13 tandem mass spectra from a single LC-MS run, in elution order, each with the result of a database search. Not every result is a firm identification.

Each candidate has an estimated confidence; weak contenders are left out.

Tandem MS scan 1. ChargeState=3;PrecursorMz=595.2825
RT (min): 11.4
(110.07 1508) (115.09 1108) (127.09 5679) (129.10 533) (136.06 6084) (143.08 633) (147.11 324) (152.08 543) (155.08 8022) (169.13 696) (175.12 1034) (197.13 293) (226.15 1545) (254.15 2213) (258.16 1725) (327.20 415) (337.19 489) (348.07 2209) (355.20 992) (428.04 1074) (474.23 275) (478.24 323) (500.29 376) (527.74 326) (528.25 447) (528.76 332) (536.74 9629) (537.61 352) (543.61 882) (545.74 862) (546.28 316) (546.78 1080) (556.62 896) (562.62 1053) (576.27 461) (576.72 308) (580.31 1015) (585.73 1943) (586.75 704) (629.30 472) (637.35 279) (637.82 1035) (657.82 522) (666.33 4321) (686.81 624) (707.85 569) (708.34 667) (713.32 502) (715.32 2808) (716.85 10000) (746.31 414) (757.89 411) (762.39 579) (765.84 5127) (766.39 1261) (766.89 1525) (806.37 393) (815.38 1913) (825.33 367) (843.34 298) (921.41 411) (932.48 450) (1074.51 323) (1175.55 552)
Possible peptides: {"GPVTGN[Deamidated]NISHAHNKT[Phospho]R": 0.90}
Interpreted peaks: 110.07 [Imm-H], 127.09 [a(2)], 155.08 [b(2)], 169.13 [int PV-28], 175.12 [y(1)], 197.13 [int PV], 226.15 [a(3)], 254.15 [b(3)], 258.16 [y(2)-98], 327.20 [a(4)], 337.19 [b(4)-18], 355.20 [b(4)], 500.29 [y(4)-98], 562.62 [prec-98^3+], 576.27 [y(15)^3+], 580.31 [y(10)-98^2+], 629.30 [y(10)^2+], 637.35 [y(5)-98], 637.82 [y(11)-98^2+], 666.33 [y(12)-98^2+], 686.81 [y(11)^2+], 715.32 [y(12)^2+], 716.85 [y(13)-98^2+], 765.84 [y(13)^2+], 766.39 [y(14)-98^2+], 766.89 [y(14)-98^2+ iso1], 806.37 [y(6)], 815.38 [y(14)^2+], 932.48 [y(8)-98]

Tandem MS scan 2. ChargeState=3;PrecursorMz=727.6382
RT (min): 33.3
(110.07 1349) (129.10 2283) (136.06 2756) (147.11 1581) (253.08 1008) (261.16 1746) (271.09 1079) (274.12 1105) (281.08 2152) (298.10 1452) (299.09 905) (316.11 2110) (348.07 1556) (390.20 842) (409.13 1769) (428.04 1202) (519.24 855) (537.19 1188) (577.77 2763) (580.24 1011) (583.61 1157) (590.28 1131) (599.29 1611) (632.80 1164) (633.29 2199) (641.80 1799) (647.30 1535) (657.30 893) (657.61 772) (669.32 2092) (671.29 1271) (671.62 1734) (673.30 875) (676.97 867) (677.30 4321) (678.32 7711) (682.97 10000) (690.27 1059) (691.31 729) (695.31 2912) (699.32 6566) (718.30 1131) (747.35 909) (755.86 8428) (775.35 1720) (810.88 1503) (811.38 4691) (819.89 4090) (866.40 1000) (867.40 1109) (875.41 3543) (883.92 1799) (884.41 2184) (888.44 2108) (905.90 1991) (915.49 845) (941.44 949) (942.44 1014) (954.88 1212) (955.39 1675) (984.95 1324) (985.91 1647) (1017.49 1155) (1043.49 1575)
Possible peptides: {"MS[Phospho]DQQLDQHELQQEENK with an M+1 precursor": 0.98}
Interpreted peaks: 110.07 [Imm-H], 129.10 [y(1)-18], 147.11 [y(1)], 261.16 [y(2)], 390.20 [y(3)], 519.24 [y(4)], 577.77 [y(9)^2+], 632.80 [y(10)-18^2+], 633.29 [y(10)-17^2+], 641.80 [y(10)^2+], 647.30 [y(5)], 699.32 [y(11)^2+], 747.35 [y(12)-17^2+], 755.86 [y(12)^2+], 775.35 [y(6)], 810.88 [y(13)-18^2+], 811.38 [y(13)-17^2+], 819.89 [y(13)^2+], 875.41 [y(14)-17^2+], 883.92 [y(14)^2+], 884.41 [y(14)^2+ iso1], 888.44 [y(7)], 1017.49 [y(8)]

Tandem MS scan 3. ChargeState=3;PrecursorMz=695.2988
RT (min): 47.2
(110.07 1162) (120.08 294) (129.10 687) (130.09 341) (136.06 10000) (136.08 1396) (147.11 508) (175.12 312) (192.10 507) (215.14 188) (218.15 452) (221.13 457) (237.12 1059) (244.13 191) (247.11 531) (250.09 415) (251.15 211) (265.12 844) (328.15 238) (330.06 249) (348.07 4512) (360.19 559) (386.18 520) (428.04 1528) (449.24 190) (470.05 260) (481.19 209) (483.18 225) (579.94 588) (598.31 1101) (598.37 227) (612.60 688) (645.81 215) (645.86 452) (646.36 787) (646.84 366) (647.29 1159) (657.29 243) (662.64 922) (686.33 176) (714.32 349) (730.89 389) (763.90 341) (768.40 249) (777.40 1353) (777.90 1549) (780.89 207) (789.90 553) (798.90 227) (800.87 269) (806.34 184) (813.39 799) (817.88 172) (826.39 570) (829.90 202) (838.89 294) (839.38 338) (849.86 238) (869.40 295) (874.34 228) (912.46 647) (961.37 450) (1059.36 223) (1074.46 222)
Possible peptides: {"TFHAEAGVVISAS[Phospho]HNPHDD": 0.85, "TFHAEAGVVIS[Phospho]ASHNPHDD": 0.15}
Interpreted peaks for the leading candidate: 110.07 [Imm-H], 120.08 [Imm-F], 221.13 [a(2)], 386.18 [b(3)], 481.19 [y(9)-98^2+], 483.18 [y(4)], 612.60 [y(17)^3+], 657.29 [b(6)], 662.64 [prec-98^3+], 686.33 [a(7)], 714.32 [b(7)], 800.87 [y(16)-98^2+], 813.39 [b(8)], 849.86 [y(16)^2+], 869.40 [y(17)-98^2+], 874.34 [y(8)-98], 912.46 [b(9)], 961.37 [y(9)-98], 1059.36 [y(9)], 1074.46 [y(10)-98]

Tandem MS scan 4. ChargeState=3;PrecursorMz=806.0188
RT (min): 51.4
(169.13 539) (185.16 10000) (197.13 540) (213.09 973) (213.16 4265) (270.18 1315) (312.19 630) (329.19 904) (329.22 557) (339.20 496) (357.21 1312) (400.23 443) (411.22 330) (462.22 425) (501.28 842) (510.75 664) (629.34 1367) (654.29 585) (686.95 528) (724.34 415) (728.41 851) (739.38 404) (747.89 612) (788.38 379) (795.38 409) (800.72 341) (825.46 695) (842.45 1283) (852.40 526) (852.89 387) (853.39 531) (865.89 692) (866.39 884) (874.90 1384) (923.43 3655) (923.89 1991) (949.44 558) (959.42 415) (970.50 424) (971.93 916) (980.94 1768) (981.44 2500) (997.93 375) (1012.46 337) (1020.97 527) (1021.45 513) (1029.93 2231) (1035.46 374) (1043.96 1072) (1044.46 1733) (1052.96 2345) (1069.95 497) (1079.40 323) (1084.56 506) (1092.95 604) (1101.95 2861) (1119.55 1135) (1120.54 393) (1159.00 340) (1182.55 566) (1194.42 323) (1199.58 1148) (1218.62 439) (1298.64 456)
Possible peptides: {"VIGSPDPYAAHIDGM[Oxidation]GGATSSTS[Phospho]K with an M+1 precursor": 0.20, "VIGSPDPYAAHIDGM[Oxidation]GGAT[Phospho]SSTSK with an M+1 precursor": 0.20, "VIGSPDPYAAHIDGM[Oxidation]GGATS[Phospho]STSK with an M+1 precursor": 0.20, "VIGSPDPYAAHIDGM[Oxidation]GGATSS[Phospho]TSK with an M+1 precursor": 0.15, "another sequence or form": 0.25}
Interpreted peaks for the leading candidate: 185.16 [a(2)], 213.09 [int PD], 213.16 [b(2)], 270.18 [b(3)], 329.22 [a(4)], 339.20 [b(4)-18], 357.21 [b(4)], 874.90 [y(18)-98^2+], 923.89 [y(18)^2+], 980.94 [y(20)-98^2+], 981.44 [y(20)-98^2+ iso1], 997.93 [y(20)-64^2+], 1029.93 [y(20)^2+], 1052.96 [y(22)-98^2+], 1069.95 [y(22)-64^2+], 1079.40 [y(11)], 1092.95 [y(22)-18^2+], 1101.95 [y(22)^2+], 1194.42 [y(12)]

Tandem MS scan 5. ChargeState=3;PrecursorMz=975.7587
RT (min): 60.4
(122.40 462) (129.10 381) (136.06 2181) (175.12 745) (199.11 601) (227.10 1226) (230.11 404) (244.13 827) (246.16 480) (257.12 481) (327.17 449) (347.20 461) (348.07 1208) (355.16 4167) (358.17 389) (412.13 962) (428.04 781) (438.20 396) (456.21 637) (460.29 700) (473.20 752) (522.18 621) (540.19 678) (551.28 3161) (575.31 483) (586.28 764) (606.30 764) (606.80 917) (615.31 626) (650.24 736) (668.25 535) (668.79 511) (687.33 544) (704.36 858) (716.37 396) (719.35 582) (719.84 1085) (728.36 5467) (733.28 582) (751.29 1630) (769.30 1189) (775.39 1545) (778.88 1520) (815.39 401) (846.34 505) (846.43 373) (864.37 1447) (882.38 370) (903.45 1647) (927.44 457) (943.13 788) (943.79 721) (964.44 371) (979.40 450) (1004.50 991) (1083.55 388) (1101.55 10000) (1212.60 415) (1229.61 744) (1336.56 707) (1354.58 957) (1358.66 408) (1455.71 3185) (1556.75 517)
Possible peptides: {"MADEQQT[Phospho]LDQQTPEQPTGAAEDLTAR with an M+1 precursor": 0.80, "MADEQ[Deamidated]QT[Phospho]LDQQTPEQPTGAAEDLTAR": 0.05, "MADEQQ[Deamidated]T[Phospho]LDQQTPEQPTGAAEDLTAR": 0.05}
Interpreted peaks for the leading candidate: 175.12 [y(1)], 199.11 [int TP], 227.10 [int PE], 230.11 [int QT], 246.16 [y(2)], 257.12 [int QQ], 327.17 [int QTP], 347.20 [y(3)], 355.16 [int PEQ], 358.17 [int QQT], 456.21 [int QTPE], 460.29 [y(4)], 473.20 [int DQQT], 551.28 [y(11)^2+], 575.31 [y(5)], 606.30 [y(12)-18^2+], 606.80 [y(12)-18^2+ iso1], 615.31 [y(12)^2+], 687.33 [y(6)-17], 704.36 [y(6)], 719.35 [y(14)-18^2+], 719.84 [y(14)-17^2+], 728.36 [y(14)^2+], 775.39 [y(7)], 778.88 [y(15)^2+], 846.43 [y(8)], 903.45 [y(9)], 1004.50 [y(10)], 1083.55 [y(11)-18], 1101.55 [y(11)], 1229.61 [y(12)], 1358.66 [y(13)], 1455.71 [y(14)], 1556.75 [y(15)]

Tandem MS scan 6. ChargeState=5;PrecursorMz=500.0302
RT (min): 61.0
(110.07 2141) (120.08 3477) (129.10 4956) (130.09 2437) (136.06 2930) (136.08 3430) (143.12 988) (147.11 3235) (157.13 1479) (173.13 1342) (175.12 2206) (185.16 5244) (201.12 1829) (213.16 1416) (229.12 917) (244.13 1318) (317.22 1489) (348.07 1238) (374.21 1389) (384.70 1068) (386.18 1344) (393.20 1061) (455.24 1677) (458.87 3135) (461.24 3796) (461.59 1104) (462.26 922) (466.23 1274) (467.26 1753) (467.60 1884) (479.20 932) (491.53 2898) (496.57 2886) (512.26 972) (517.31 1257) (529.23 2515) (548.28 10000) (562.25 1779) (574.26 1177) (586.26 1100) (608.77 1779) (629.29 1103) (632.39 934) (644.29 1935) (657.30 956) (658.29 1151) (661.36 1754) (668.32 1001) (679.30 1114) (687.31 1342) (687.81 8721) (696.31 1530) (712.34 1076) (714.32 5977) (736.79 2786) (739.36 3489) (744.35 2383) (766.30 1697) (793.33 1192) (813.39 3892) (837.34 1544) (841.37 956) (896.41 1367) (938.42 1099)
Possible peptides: {"TFHAEAGVVIS[Phospho]ASHNPHDDNGIK": 0.60, "TFHAEAGVVISAS[Phospho]HNPHDDNGIK": 0.30}
Interpreted peaks for the leading candidate: 110.07 [Imm-H], 120.08 [Imm-F], 129.10 [y(1)-18], 130.09 [y(1)-17], 147.11 [y(1)], 229.12 [b(4)^2+], 317.22 [y(3)], 386.18 [b(3)], 496.57 [b(14)^3+], 586.26 [b(5)], 608.77 [y(11)-17^2+], 644.29 [y(6)-17], 657.30 [b(6)], 687.31 [y(13)-98^2+], 696.31 [b(7)-18], 714.32 [b(7)], 744.35 [b(14)^2+], 813.39 [b(8)], 841.37 [b(16)-17^2+]

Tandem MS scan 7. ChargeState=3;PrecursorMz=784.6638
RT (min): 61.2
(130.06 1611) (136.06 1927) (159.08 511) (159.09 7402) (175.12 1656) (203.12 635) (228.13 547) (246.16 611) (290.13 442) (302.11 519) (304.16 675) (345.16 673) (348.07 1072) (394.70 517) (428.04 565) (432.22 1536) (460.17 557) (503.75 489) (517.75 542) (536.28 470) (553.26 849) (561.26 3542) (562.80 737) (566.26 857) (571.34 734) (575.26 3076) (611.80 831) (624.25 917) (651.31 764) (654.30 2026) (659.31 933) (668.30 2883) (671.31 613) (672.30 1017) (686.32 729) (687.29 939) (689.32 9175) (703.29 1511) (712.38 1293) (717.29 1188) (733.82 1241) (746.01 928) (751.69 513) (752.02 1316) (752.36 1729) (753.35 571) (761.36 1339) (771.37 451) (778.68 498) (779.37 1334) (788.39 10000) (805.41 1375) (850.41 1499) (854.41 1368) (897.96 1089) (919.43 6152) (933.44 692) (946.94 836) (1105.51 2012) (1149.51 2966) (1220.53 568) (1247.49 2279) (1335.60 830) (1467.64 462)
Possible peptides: {"LGEVHDGAAT[Phospho]TDWMVQEQER": 0.75, "LGEVHDGAATT[Phospho]DWMVQEQER": 0.20}
Interpreted peaks for the leading candidate: 159.09 [Imm-W], 175.12 [y(1)], 228.13 [int VQ], 302.11 [int DW], 304.16 [y(2)], 345.16 [y(5)^2+], 394.70 [y(6)^2+], 432.22 [y(3)], 517.75 [b(11)-98^2+], 536.28 [b(5)], 553.26 [y(8)^2+], 561.26 [y(4)], 575.26 [b(12)-98^2+], 624.25 [b(12)^2+], 651.31 [b(6)], 668.30 [b(13)-98^2+], 671.31 [y(5)-18], 672.30 [y(5)-17], 689.32 [y(5)], 717.29 [b(13)^2+], 733.82 [b(14)-98^2+], 761.36 [b(8)-18], 771.37 [y(6)-17], 779.37 [b(8)], 788.39 [y(6)], 850.41 [b(9)], 919.43 [y(7)], 933.44 [b(10)-98], 1105.51 [y(8)], 1149.51 [b(12)-98], 1220.53 [y(9)], 1247.49 [b(12)], 1335.60 [b(13)-98]

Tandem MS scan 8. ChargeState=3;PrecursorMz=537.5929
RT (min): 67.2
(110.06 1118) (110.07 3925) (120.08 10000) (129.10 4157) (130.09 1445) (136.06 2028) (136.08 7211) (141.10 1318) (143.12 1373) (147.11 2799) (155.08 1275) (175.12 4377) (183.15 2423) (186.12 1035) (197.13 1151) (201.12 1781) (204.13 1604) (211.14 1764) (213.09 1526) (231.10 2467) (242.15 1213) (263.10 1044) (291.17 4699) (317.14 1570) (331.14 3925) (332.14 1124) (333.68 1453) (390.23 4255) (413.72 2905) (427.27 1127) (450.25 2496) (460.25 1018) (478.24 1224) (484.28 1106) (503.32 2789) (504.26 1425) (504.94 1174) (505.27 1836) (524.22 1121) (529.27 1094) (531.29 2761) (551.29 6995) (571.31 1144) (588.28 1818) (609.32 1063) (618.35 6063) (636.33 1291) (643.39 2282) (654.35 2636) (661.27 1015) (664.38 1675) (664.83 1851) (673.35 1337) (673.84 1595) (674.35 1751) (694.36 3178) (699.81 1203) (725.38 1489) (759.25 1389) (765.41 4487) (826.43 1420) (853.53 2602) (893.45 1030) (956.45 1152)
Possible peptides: {"M[Oxidation]NVNLENDITFQR with an M+1 precursor": 0.95}
Interpreted peaks: 120.08 [Imm-F], 175.12 [y(1)], 450.25 [y(3)], 551.29 [y(4)], 588.28 [b(5)], 664.38 [y(5)], 893.45 [y(7)]

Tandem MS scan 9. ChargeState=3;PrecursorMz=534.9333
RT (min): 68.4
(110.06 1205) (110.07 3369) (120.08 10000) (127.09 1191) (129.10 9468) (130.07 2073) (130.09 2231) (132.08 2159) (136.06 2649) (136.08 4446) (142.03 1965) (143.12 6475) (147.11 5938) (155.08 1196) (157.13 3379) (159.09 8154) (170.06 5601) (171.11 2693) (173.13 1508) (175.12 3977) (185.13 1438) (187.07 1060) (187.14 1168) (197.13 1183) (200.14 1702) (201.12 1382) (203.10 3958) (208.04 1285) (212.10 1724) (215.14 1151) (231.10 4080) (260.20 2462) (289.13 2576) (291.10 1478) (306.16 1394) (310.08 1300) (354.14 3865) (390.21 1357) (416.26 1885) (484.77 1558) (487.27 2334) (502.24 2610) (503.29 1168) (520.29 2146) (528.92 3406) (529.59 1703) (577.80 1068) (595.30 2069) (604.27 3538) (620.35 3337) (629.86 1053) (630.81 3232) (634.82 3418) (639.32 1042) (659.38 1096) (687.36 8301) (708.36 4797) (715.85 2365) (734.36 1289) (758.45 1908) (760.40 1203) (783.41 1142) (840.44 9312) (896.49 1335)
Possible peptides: {"WFNDAKGYGFIQR with an M+1 precursor": 0.99}
Interpreted peaks: 120.08 [Imm-F], 136.08 [Imm-Y], 159.09 [Imm-W], 175.12 [y(1)], 306.16 [a(2)], 416.26 [y(3)], 484.77 [y(8)^2+], 520.29 [y(9)^2+], 528.92 [prec-17^3+], 577.80 [y(10)^2+], 620.35 [y(5)], 634.82 [y(11)^2+], 708.36 [y(12)^2+], 783.41 [y(6)], 840.44 [y(7)]

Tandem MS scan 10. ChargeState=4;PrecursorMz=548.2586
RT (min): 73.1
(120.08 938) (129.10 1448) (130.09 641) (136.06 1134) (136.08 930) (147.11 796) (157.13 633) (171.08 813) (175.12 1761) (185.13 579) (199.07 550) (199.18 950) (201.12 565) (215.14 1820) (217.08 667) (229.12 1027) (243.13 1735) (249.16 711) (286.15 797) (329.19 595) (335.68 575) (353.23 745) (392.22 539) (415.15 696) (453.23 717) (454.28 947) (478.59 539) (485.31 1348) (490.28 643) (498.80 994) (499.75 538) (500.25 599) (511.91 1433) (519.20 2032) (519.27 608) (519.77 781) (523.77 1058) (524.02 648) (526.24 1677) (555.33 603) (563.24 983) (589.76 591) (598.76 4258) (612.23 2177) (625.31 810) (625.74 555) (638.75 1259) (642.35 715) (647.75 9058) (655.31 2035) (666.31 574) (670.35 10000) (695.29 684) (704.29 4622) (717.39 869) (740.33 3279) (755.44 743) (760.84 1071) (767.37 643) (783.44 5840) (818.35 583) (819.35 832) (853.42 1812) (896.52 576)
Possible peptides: {"RPVTTDLLAADS[Phospho]GVT[Phospho]LDER with an M+1 precursor": 0.75, "another sequence or form": 0.25}
Interpreted peaks: 175.12 [y(1)], 286.15 [y(2)-18], 335.68 [b(6)^2+], 353.23 [b(3)], 392.22 [b(7)^2+], 454.28 [b(4)], 555.33 [b(5)], 642.35 [a(6)], 670.35 [b(6)], 755.44 [a(7)], 783.44 [b(7)], 896.52 [b(8)]

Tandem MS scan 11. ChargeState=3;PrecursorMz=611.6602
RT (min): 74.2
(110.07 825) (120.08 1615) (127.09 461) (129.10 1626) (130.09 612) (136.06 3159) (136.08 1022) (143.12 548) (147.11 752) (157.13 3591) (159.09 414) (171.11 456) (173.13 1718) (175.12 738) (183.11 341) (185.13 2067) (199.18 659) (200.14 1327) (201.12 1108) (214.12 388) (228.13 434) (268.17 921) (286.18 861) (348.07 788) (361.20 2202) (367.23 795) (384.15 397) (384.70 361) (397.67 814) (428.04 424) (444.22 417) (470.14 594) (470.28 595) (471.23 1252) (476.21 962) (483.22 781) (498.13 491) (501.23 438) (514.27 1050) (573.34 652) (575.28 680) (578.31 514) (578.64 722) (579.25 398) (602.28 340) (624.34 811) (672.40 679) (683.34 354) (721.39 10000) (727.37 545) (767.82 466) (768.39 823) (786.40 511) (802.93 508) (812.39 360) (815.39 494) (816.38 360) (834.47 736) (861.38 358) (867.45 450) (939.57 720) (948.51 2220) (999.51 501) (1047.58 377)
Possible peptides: {"AITVN[Deamidated]GQTVNIPSYQVK": 0.95}
Interpreted peaks: 129.10 [y(1)-18], 130.09 [y(1)-17], 136.08 [Imm-Y], 147.11 [y(1)], 157.13 [a(2)], 173.13 [int TV-28], 183.11 [int TV-18], 185.13 [b(2)], 200.14 [int NI-28], 201.12 [int TV], 214.12 [int VN], 228.13 [int NI], 268.17 [b(3)-18], 286.18 [b(3)], 361.20 [y(6)^2+], 367.23 [b(4)-18], 476.21 [int PSYQ], 575.28 [int PSYQV], 624.34 [y(5)], 721.39 [y(6)], 768.39 [b(8)-18], 786.40 [b(8)], 834.47 [y(7)], 867.45 [b(9)-18], 948.51 [y(8)], 999.51 [b(10)], 1047.58 [y(9)]

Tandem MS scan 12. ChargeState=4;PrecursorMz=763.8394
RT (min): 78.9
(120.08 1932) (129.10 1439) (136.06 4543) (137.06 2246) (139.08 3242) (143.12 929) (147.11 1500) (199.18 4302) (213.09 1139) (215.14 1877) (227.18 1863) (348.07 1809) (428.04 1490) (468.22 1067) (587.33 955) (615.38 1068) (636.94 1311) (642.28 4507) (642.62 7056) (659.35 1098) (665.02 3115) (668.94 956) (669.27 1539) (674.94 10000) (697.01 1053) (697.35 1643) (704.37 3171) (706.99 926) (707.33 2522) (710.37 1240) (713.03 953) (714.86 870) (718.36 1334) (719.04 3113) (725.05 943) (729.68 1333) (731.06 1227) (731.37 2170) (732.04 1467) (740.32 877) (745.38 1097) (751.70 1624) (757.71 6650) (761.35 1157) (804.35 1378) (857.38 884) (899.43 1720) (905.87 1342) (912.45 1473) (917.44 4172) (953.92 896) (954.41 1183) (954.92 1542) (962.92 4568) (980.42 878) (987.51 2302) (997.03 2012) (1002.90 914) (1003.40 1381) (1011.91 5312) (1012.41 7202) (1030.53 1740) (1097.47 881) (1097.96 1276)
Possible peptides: {"LISGSGMDVGLPDGQM[Oxidation]GNS[Phospho]EVGHMNLGAGR": 0.90}
Interpreted peaks: 199.18 [a(2)], 227.18 [b(2)], 587.33 [y(6)], 674.94 [y(19)^3+], 718.36 [y(7)], 761.35 [b(8)], 899.43 [b(10)-18], 905.87 [y(17)^2+], 912.45 [y(9)], 917.44 [b(10)], 962.92 [y(19)-98^2+], 980.42 [y(29)^3+], 1002.90 [y(19)-18^2+], 1003.40 [y(19)-17^2+], 1011.91 [y(19)^2+], 1012.41 [y(19)^2+ iso1], 1030.53 [b(11)]

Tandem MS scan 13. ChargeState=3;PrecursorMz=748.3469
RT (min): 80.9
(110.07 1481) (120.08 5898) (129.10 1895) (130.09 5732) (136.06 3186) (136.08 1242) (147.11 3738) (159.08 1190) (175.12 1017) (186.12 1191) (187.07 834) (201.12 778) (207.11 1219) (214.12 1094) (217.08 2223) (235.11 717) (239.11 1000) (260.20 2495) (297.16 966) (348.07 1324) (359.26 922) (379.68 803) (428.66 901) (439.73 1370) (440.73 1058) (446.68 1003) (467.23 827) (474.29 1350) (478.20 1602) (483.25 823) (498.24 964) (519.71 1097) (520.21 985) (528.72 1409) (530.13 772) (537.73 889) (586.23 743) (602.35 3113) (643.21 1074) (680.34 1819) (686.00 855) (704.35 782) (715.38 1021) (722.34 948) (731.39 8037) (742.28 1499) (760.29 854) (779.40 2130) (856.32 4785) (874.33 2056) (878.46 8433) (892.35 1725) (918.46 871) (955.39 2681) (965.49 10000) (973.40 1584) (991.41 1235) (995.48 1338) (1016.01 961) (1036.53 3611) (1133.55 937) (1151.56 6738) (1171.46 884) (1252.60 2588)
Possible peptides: {"MS[Phospho]EHIVNVTDASFEQDVLK with an M+1 precursor": 0.90, "MS[Phospho]EHIVN[Deamidated]VTDASFEQDVLK": 0.05}
Interpreted peaks for the leading candidate: 110.07 [Imm-H], 120.08 [Imm-F], 129.10 [y(1)-18], 130.09 [y(1)-17], 147.11 [y(1)], 159.08 [int AS], 186.12 [int VN-28], 187.07 [int DA], 201.12 [int VT], 207.11 [int SF-28], 214.12 [int VN], 217.08 [int TD], 235.11 [int SF], 260.20 [y(2)], 359.26 [y(3)], 439.73 [y(7)^2+], 474.29 [y(4)], 483.25 [y(8)^2+], 602.35 [y(5)], 731.39 [y(6)], 878.46 [y(7)], 965.49 [y(8)], 1036.53 [y(9)], 1133.55 [y(10)-18], 1151.56 [y(10)], 1252.60 [y(11)]

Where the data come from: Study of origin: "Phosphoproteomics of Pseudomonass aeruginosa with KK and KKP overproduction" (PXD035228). Source organism: Pseudomonas aeruginosa PAO1. Experimental condition: strain: PAO1; genotype: overexpression of pfkA-pfkB-pfpC (KKP) from pHERD20T; treatment: L-arabinose induction; medium: LB with ampicillin. enzyme=trypsin. Precursors were fragmented using HCD; instrument: Q Exactive HF.